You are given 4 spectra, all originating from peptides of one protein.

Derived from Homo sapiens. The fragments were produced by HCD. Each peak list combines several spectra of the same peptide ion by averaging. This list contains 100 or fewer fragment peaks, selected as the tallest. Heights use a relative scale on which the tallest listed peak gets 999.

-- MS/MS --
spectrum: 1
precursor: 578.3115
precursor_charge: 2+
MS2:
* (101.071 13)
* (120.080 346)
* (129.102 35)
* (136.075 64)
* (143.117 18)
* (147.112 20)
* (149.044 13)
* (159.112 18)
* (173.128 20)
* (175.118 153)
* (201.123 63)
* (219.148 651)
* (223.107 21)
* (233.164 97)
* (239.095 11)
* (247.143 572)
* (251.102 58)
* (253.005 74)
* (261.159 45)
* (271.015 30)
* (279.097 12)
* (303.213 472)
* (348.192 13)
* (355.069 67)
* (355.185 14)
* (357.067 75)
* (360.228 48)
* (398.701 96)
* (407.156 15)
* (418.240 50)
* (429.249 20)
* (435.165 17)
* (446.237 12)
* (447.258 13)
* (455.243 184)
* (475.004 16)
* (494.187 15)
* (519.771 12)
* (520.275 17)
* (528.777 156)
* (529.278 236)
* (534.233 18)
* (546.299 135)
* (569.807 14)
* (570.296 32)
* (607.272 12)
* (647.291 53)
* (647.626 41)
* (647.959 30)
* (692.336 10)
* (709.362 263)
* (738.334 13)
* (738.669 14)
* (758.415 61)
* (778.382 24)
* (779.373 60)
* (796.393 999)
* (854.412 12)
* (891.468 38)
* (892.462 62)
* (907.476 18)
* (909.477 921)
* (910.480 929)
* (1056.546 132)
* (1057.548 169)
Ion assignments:
y1 +R 175.118
y2 +K 303.213
y3 +D 418.240
y4 +Q 546.299
y5 +Y 709.362
y5²⁺ 355.185
y6 +S 796.393
y6²⁺ 398.701
y7 +L 909.477
y7²⁺ 455.243
y8 +F 1056.546
y8²⁺ 528.777
b2 +VF 247.143
b3 +L 360.228
b4 +S 447.258
y5-NH3 692.336
y6-H2O 778.382
y6-NH3 779.373
y7-H2O 891.468
y7-H2O²⁺ 446.237
y8-H2O²⁺ 519.771
b4-H2O 429.249
a2 219.148
internal LS-CO 173.128
internal LS 201.123
internal SY-CO 223.107
internal FL-CO 233.164
internal SY 251.102
internal FL 261.159
internal FLS 348.192
internal YQD 407.156
internal SYQD 494.187
immonium Q 101.071
immonium F 120.080
immonium Y 136.075
y7 13C 910.480
y8 13C 1057.548
Assignment: VFLSYQDKR (0.99)

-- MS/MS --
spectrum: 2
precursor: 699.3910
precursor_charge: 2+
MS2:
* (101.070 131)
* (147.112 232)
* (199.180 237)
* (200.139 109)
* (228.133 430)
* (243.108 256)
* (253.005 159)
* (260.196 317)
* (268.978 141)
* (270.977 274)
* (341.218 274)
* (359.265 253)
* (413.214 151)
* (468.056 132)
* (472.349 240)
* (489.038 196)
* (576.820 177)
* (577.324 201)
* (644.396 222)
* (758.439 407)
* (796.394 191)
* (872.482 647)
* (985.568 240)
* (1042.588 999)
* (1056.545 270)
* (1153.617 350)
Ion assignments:
y1 +K 147.112
y2 +L 260.196
y3 +V 359.265
y4 +L 472.349
y6 +GD 644.396
y7 +N 758.439
y8 +N 872.482
y9 +L 985.568
y10 +G 1042.588
b2 +IN 228.133
b4 +QG 413.214
y11-NH3 1153.617
y11-H2O²⁺ 576.820
a2 200.139
internal NQ 243.108
immonium Q 101.070
y11-H2O²⁺ 13C 577.324
Assignment: INQGLNNGDLVLK (0.99)

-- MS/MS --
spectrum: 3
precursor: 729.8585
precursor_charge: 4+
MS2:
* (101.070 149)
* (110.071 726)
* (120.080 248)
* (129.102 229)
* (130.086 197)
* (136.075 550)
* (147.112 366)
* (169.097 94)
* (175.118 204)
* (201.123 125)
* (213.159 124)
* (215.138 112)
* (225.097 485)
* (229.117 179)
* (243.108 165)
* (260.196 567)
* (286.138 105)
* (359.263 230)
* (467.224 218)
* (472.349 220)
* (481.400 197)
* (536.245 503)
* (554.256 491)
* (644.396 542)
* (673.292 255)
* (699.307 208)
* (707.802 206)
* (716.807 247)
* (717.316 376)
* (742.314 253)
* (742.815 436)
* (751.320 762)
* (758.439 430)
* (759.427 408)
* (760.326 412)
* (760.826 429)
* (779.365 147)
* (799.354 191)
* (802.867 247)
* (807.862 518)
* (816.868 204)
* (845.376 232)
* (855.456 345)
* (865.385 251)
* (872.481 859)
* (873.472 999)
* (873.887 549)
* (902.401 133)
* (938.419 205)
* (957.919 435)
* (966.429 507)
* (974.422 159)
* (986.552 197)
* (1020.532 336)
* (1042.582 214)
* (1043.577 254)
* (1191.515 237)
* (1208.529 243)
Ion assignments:
y1 +K 147.112
y2 +L 260.196
y3 +V 359.263
y4 +L 472.349
y6 +GD 644.396
y7 +N 758.439
y8 +N 872.481
y10 +GL 1042.582
b2 +HS 225.097
b4 +EL 467.224
b5 +S 554.256
b6 +Y 717.316
b7 +Q 845.376
b8 +E 974.422
b10 +SF 1208.529
b11²⁺ +H 673.292
b12²⁺ +S 716.807
b13²⁺ +S 760.326
b14²⁺ +I 816.868
b15²⁺ +N 873.887
b17²⁺ +QG 966.429
y1-H2O 129.102
y1-NH3 130.086
y8-NH3 855.456
b5-H2O 536.245
b6-H2O 699.307
b12-H2O²⁺ 707.802
b13-H2O²⁺ 751.320
b14-H2O²⁺ 807.862
b17-NH3²⁺ 957.919
internal LS 201.123
internal LV 213.159
internal DL 229.117
internal NQ 243.108
internal GDL 286.138
immonium Q 101.070
immonium H 110.071
immonium F 120.080
immonium Y 136.075
b13²⁺ 13C 760.826
y10 13C 1043.577
Assignment: HSELSYQESFHSSINQGLNNGDLVLK (0.99)

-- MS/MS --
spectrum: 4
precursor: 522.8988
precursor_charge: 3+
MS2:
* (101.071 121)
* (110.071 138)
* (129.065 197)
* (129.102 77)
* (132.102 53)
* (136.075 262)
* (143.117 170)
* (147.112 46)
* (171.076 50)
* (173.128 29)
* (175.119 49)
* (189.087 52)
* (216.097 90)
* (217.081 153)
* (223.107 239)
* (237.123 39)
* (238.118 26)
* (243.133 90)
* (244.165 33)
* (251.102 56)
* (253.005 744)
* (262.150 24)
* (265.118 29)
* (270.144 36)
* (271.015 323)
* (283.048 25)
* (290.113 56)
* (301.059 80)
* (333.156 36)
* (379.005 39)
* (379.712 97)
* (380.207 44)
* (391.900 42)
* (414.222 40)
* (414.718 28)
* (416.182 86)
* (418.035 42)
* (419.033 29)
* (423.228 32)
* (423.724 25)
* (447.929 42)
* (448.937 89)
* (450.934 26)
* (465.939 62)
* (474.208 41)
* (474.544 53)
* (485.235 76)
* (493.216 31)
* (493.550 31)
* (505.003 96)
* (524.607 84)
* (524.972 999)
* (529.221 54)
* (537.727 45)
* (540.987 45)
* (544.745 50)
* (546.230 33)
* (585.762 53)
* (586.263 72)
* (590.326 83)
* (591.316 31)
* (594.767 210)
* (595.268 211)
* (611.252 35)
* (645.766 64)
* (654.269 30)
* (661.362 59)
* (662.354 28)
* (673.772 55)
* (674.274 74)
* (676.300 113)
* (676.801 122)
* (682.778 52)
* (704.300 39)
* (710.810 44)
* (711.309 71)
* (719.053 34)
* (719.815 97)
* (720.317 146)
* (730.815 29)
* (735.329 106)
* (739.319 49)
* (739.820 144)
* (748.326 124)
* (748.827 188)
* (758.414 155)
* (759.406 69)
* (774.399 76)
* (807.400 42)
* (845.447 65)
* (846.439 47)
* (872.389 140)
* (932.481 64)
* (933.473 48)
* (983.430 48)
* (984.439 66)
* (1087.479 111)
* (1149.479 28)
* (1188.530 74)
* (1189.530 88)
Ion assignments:
y1 +L 132.102
y4 +HSE 485.235
y6 +SY 735.329
y7 +H 872.389
y9 +SQ 1087.479
y10 +T 1188.530
y10²⁺ 594.767
y11²⁺ +Y 676.300
y12²⁺ +S 719.815
y13²⁺ +G 748.326
b2 +AG 129.065
b3 +S 216.097
y2-H2O 243.133
y8-NH3 983.430
y10-H2O²⁺ 585.762
y12-H2O²⁺ 710.810
y13-H2O²⁺ 739.319
a2 101.071
immonium H 110.071
immonium Y 136.075
y10-H2O²⁺ 13C 586.263
y10²⁺ 13C 595.268
y11²⁺ 13C 676.801
y12-H2O²⁺ 13C 711.309
y12²⁺ 13C 720.317
y13²⁺ 13C 748.827
y10 13C 1189.530
Assignment: AGSYTSQHSYHSEL (0.99)

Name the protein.
V-set and immunoglobulin domain-containing protein 8 (VSIG8, P0DPA2).

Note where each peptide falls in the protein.
VFLSYQDKR (76-84), AGSYTSQHSYHSEL (192-205), HSELSYQESFHSSINQGLNNGDLVLK (202-227), INQGLNNGDLVLK (215-227).

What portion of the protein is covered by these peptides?
45 of 414 residues covered (11%).